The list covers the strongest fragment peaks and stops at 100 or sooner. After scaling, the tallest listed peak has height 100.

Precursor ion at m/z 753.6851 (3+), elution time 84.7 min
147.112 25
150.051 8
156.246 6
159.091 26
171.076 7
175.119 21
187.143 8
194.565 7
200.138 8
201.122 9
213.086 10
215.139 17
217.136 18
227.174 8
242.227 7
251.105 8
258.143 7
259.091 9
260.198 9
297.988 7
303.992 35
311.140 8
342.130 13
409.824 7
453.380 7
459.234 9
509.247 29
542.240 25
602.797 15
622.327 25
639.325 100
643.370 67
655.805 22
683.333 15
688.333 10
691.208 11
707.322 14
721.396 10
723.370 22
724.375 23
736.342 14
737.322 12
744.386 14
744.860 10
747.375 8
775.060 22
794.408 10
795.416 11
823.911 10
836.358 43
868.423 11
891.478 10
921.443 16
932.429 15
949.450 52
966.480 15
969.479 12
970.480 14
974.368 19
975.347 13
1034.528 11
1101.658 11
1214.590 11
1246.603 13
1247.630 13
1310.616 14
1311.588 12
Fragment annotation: no ion series assigned
ID: unidentified
Observed mass: 2258.033 Da

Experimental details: The sample derives from Bos taurus. Experimental condition: material: testes parenchyma. The digest was prepared with trypsin. The fragmentation method was HCD, and the measurements were made on Q Exactive.